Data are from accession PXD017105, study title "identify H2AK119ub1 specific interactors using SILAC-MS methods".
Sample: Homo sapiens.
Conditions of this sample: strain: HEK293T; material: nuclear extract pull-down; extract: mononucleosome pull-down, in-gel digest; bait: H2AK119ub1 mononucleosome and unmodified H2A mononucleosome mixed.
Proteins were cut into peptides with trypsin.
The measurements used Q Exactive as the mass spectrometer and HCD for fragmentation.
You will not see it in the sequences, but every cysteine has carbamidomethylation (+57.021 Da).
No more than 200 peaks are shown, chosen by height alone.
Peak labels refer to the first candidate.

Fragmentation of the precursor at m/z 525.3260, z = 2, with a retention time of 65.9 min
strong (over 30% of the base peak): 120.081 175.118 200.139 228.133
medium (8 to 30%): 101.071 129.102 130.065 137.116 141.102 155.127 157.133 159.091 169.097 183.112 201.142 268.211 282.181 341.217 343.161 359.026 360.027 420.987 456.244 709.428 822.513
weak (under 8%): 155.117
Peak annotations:
* 155.127 = y1 +K(+8.01)
* 268.211 = y2 +I
* 709.428 = y6
* 822.513 = y7 +L
* 228.133 = b2 +NL
* 341.217 = b3 +L
* 137.116 = y1-H2O
* 200.139 = a2
* 343.161 = int NLD
* 456.244 = int LNLD
* 201.142 = a2 iso1
Possible identities:
- NLLNLDVIK(+8.01) 99%
Modified residues: a heavy SILAC label on K9 | Calculated mass: 1048.6372 Da | Precursor error: +0.2 ppm | Backbone bonds with an ion: 4 of 8 | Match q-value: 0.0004 | Source protein: WD repeat-containing protein 36 (WDR36, Q8NI36) | Position in protein: 708-716 | Observed mass: 1048.637 Da | Residues whose order the peaks leave open: N1-L2, N4-V7